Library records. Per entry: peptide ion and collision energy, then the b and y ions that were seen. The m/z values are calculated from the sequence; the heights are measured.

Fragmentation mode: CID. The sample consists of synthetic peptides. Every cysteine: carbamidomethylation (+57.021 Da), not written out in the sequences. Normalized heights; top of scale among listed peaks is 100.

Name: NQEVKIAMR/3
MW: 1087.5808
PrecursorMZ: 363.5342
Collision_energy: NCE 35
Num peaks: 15
175.119 9 y1
189.102 9 y3 2+
243.109 36 b2
245.644 27 y4 2+
300.161 9 b5 2+
306.159 45 y2
309.691 45 y5 2+
372.151 14 b3
377.197 68 y3
392.222 5 b7 2+
423.747 100 y7 2+
471.220 18 b4
487.776 32 y8 2+
490.281 55 y4
599.315 9 b5

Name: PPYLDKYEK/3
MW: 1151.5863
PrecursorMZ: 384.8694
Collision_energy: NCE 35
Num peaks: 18
147.113 10 y1
195.113 3 b2
220.113 4 y3 2+
276.155 22 y2
284.160 20 y4 2+
341.674 4 y5 2+
358.176 7 b3
398.216 1 y6 2+
439.219 28 y3
471.260 13 b4
479.748 9 y7 2+
503.748 19 b8 2+
528.274 100 y8 2+
567.314 4 y4
586.287 24 b5
682.341 2 y5
714.382 3 b6
795.425 5 y6

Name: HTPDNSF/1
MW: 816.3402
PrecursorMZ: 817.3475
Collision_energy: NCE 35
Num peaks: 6
451.194 3 b4
482.188 1 y4
565.237 2 b5
579.241 100 y5
652.269 5 b6
680.289 13 y6